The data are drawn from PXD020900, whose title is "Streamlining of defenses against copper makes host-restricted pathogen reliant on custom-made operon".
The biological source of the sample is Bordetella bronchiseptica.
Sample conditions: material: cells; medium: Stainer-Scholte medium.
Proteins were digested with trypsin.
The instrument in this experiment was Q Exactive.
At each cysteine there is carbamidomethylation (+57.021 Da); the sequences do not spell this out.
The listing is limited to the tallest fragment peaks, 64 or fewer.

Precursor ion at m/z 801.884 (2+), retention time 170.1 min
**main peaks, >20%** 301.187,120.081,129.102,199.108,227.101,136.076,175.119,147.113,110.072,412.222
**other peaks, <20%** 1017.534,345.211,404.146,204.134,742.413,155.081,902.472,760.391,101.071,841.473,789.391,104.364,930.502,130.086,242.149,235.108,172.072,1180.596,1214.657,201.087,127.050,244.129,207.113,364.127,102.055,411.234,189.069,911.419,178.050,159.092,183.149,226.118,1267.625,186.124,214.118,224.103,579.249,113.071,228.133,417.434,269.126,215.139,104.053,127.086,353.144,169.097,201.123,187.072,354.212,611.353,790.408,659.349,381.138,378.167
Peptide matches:
1) GMFSYSGLTAAQVDR [0.99]
Formula: C69H107N19O23S
Intensity explained: 25%
Precursor neutral mass: 1601.753 Da
Assigned peaks: y1 at 175.119, y6 at 659.349, y7 at 760.391, y9 at 930.502, y10 at 1017.534, y11 at 1180.596, y12 at 1267.625, b2 at 189.069, int(TAA-H2O) at 226.118, int(TAA) at 244.129, Q immonium at 101.071, M immonium at 104.053, F immonium at 120.081, Y immonium at 136.076